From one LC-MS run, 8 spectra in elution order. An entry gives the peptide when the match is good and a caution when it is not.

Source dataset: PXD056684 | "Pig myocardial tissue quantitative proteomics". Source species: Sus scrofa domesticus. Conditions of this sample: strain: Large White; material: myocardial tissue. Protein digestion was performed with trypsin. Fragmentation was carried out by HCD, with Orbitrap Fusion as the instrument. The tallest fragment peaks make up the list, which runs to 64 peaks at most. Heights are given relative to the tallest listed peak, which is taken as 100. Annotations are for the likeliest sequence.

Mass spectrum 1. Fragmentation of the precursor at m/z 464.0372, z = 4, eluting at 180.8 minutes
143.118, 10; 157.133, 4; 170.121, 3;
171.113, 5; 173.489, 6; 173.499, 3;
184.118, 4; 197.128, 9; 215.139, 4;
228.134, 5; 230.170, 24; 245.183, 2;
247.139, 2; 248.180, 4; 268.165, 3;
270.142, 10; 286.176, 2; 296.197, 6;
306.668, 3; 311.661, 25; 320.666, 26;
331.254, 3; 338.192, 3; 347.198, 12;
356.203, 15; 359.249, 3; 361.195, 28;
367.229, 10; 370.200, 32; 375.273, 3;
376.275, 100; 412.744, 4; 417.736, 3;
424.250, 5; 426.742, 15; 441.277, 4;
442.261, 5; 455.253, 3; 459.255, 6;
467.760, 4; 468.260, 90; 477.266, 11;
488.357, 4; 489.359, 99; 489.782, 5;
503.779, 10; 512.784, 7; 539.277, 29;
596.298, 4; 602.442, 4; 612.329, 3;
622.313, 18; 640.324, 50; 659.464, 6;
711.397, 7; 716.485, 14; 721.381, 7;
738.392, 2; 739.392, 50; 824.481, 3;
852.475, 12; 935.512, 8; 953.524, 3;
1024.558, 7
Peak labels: 376.275 (y(1)); 489.359 (y(2)); 245.183 (y(2)^2); 602.442 (y(3)); 659.464 (y(4)); 716.485 (y(5)); 367.229 (b(1)); 184.118 (b(1)^2); 424.250 (b(2)); 539.277 (b(3)); 270.142 (b(3)^2); 640.324 (b(4)); 320.666 (b(4)^2); 739.392 (b(5)); 370.200 (b(5)^2); 852.475 (b(6)); 426.742 (b(6)^2); 953.524 (b(7)); 477.266 (b(7)^2); 1024.558 (b(8)); 512.784 (b(8)^2); 359.249 (y(1)-17); 622.313 (b(4)-18); 311.661 (b(4)-18^2); 721.381 (b(5)-18); 361.195 (b(5)-18^2); 417.736 (b(6)-18^2); 935.512 (b(7)-18); 468.260 (b(7)-18^2); 503.779 (b(8)-18^2); 612.329 (a(4)); 711.397 (a(5)); 824.481 (a(6)); 143.118 (LG-28 internal); 171.113 (LG internal); 197.128 (LT-18 internal); 215.139 (LT internal); 228.134 (LGG internal); 268.165 (LTA-18 internal); 286.176 (LTA internal); 230.170 (whole tag)
Candidate peptides:
- [+229.1629]-HGN[+0.9840]TVLTALGGILK[+229.1629]	0.99
Elemental formula: C78[13C]8H147N19[15N]2O23
Calculated monoisotopic mass: 1852.1188 Da
Mass error: +0.5 ppm
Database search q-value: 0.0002

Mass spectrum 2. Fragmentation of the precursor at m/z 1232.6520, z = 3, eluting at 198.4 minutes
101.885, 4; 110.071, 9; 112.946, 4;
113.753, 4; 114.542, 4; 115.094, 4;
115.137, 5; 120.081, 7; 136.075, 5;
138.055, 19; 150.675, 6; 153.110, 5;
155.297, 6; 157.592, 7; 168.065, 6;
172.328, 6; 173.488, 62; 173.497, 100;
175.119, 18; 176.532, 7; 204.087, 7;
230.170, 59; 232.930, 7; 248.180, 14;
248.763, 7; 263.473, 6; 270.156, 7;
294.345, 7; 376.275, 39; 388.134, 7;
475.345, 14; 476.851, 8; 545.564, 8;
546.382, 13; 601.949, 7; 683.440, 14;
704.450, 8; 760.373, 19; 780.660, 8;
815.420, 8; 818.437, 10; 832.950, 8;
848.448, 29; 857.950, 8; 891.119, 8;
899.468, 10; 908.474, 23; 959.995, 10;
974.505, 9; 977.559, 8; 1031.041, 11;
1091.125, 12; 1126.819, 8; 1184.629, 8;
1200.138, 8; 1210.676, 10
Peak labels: 376.275 (y(1)); 475.345 (y(2)); 546.382 (y(3)); 683.440 (y(4)); 1210.676 (y(9)); 818.437 (y(14)^2); 760.373 (b(5)); 857.950 (b(14)^2); 908.474 (b(15)^2); 899.468 (b(15)-18^2); 110.071 (imm(H)); 120.081 (imm(F)); 230.170 (whole tag)
Candidate peptides:
- [+229.1629]-SQAEDVRVEGAFPVTMLPGDGVGPELMHAVK[+229.1629] isolated at M+1	0.90
Elemental formula: C157[13C]8H266N40[15N]2O49S2
Calculated monoisotopic mass: 3693.9264 Da
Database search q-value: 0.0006

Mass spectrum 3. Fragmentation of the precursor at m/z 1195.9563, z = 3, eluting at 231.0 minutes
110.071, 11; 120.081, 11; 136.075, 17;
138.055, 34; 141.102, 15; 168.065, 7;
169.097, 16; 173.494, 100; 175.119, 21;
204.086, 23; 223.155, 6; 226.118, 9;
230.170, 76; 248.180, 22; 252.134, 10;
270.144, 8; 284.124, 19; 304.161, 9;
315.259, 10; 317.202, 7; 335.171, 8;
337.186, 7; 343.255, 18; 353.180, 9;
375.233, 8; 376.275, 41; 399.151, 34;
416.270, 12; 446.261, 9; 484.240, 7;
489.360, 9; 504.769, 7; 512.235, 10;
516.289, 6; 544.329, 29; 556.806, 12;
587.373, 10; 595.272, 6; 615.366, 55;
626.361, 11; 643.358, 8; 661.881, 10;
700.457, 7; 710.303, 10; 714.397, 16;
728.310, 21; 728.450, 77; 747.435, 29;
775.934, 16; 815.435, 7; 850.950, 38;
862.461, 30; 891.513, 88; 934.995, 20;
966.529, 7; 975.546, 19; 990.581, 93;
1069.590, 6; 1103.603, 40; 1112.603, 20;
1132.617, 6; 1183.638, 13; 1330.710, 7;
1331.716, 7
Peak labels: 175.119 (y(1)); 375.233 (y(3)); 747.435 (y(7)); 862.461 (y(8)); 975.546 (y(9)); 1112.603 (y(10)); 556.806 (y(10)^2); 1183.638 (y(11)); 1330.710 (y(12)); 850.950 (y(16)^2); 934.995 (y(18)^2); 317.202 (b(1)); 416.270 (b(2)); 544.329 (b(3)); 615.366 (b(4)); 728.450 (b(5)); 891.513 (b(6)); 990.581 (b(7)); 587.373 (a(4)); 700.457 (a(5)); 141.102 (PA-28 internal); 169.097 (PA internal); 252.134 (PAT-18 internal); 270.144 (PAT internal); 284.124 (PAD internal); 337.186 (PAPA internal); 399.151 (PADD internal); 512.235 (PADDL internal); 110.071 (imm(H)); 120.081 (imm(F)); 136.075 (imm(Y)); 230.170 (whole tag); 1331.716 (y(12)+i)
Candidate peptides:
- [+229.1629]-SVQAIYVPADDLTDPAPATTFAHLDATTVLSR	0.99
Elemental formula: C157[13C]4H254N39[15N]O52
Calculated monoisotopic mass: 3584.8565 Da
Mass error: -2.6 ppm
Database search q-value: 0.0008

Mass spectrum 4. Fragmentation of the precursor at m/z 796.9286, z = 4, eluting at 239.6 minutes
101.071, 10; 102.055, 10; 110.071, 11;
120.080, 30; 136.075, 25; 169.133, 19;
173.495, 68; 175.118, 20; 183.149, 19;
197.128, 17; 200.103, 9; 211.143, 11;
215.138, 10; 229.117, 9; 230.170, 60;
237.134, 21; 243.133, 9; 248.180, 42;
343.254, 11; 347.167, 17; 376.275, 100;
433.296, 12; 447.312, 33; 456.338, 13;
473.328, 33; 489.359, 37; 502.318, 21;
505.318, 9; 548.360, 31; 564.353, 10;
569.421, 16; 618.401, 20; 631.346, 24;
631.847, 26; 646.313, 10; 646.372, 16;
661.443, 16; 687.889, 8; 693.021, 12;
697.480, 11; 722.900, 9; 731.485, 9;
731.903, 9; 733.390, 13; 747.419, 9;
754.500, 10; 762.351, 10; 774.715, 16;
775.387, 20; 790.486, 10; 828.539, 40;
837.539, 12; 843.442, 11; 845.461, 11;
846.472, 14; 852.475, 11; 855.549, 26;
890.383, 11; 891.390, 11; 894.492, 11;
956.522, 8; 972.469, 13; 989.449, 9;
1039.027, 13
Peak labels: 376.275 (y(1)); 489.359 (y(2)); 618.401 (y(3)); 731.485 (y(4)); 828.539 (y(5)); 237.134 (b(2)); 972.469 (b(18)^2); 101.071 (imm(Q)); 102.055 (imm(E)); 110.071 (imm(H)); 230.170 (whole tag)
Candidate peptides:
- VHMSDMTLPHLPGLEDLGIQATPLELK[+229.1629]	0.90
Elemental formula: C139[13C]4H235N34[15N]O42S2
Calculated monoisotopic mass: 3183.6875 Da
Mass error: -0.7 ppm
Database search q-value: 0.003

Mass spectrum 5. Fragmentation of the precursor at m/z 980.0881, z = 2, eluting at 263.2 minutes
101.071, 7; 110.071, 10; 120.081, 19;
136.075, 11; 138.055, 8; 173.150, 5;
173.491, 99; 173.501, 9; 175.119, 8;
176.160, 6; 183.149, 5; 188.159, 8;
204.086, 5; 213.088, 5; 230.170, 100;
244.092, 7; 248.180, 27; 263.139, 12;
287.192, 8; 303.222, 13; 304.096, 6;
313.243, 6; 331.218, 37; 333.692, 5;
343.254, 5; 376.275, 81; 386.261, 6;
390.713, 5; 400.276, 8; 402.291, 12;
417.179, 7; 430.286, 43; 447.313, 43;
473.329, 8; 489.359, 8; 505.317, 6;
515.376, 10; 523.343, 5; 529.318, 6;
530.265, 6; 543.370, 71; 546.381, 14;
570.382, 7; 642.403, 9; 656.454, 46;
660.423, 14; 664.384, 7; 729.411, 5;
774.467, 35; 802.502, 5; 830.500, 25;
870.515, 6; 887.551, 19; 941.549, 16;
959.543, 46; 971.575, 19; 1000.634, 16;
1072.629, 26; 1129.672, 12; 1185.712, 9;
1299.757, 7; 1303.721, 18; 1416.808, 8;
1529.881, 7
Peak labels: 175.119 (y(1)); 660.423 (y(3)); 774.467 (y(4)); 887.551 (y(5)); 1000.634 (y(6)); 1129.672 (y(7)); 331.218 (b(1)); 959.543 (b(7)); 1072.629 (b(8)); 1185.712 (b(9)); 1299.757 (b(10)); 303.222 (a(1)); 971.575 (precursor-17^2); 101.071 (imm(Q)); 230.170 (whole tag)
Candidate peptides:
- [+229.1629]-TSIAIDT[+27.9949]IINQK[+229.1629]R	0.80
- [+229.1629]-TS[+27.9949]IAIDTIINQK[+229.1629]R	0.05

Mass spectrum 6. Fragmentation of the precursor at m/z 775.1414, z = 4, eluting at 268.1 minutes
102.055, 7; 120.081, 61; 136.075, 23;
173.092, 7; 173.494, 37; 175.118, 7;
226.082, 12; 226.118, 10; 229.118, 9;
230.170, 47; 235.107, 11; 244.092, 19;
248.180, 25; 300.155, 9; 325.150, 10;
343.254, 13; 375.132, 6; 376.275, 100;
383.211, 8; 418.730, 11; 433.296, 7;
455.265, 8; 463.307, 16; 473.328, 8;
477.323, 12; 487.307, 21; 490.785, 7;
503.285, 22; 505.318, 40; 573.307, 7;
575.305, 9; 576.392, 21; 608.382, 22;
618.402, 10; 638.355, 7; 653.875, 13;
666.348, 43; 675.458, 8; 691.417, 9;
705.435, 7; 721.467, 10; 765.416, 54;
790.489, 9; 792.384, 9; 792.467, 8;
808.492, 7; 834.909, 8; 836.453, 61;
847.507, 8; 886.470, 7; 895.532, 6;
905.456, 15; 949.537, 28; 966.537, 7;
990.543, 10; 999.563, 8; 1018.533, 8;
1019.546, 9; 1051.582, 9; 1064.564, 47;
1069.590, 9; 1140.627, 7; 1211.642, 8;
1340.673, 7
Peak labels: 463.307 (y(2)); 705.435 (y(4)); 792.467 (y(5)); 966.537 (y(7)); 343.254 (b(1)); 503.285 (b(2)); 666.348 (b(3)); 765.416 (b(4)); 836.453 (b(5)); 949.537 (b(6)); 1064.564 (b(7)); 1211.642 (b(8)); 1340.673 (b(9)); 638.355 (a(3)); 300.155 (ALD internal); 102.055 (imm(E)); 120.081 (imm(F)); 136.075 (imm(Y)); 230.170 (whole tag)
Candidate peptides:
- [+229.1629]-LC[+57.0215]YVALDFENEM[+15.9949]ATAASSSSLEK[+229.1629]S	0.90
Elemental formula: C127[13C]8H215N29[15N]2O47S2
Calculated monoisotopic mass: 3096.5037 Da
Mass error: +10.6 ppm
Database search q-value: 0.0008

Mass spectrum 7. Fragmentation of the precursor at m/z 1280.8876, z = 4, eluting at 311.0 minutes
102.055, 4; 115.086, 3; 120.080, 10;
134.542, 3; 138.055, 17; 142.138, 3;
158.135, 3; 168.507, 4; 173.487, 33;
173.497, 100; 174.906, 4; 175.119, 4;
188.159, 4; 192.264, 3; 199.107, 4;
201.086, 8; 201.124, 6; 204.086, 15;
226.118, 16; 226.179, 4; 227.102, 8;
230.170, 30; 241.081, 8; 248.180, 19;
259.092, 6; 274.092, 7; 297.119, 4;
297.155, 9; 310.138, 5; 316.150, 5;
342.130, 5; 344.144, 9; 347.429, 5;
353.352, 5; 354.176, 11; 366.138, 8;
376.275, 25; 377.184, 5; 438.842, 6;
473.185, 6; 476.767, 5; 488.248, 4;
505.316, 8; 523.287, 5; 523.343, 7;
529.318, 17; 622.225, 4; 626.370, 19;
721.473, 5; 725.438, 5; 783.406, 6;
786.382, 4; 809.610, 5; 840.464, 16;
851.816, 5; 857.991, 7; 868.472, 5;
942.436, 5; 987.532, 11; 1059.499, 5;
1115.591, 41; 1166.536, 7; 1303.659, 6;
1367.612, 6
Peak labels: 376.275 (y(1)); 505.316 (y(2)); 783.406 (y(4)); 529.318 (b(3)); 626.370 (b(4)); 725.438 (b(5)); 840.464 (b(6)); 987.532 (b(7)); 1115.591 (b(8)); 297.155 (PQA internal); 316.150 (VES internal); 354.176 (QPQ internal); 102.055 (imm(E)); 120.080 (imm(F)); 230.170 (whole tag)
Candidate peptides:
- [+229.1629]-GLEPVDFQPQAGFAAEGVESGTVFSDINLQEK[+229.1629]DWTDYDEK[+229.1629] isolated at M+1	0.55

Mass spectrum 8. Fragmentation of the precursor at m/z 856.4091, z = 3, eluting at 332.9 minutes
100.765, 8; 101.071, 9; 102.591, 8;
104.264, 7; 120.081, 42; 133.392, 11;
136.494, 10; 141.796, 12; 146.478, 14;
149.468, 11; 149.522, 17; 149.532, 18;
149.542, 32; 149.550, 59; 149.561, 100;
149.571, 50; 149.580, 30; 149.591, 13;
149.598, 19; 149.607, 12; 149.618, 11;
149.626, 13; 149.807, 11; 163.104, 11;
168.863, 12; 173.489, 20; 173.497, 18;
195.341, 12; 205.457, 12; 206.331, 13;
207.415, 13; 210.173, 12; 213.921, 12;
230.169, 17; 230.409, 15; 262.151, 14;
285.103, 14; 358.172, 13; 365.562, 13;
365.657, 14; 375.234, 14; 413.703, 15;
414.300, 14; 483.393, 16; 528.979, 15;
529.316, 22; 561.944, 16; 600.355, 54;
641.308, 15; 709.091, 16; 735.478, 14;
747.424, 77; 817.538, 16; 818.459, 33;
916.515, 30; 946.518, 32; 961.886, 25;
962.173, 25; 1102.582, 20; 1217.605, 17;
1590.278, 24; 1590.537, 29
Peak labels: 1102.582 (y(9)); 529.316 (b(3)); 1217.605 (b(9)); 120.081 (imm(F)); 230.169 (whole tag)
Candidate peptides:
- [+229.1629]-VAEFPHGYSSC[+57.0215]AEVPRM[+15.9949]DLR isolated at M+1	0.25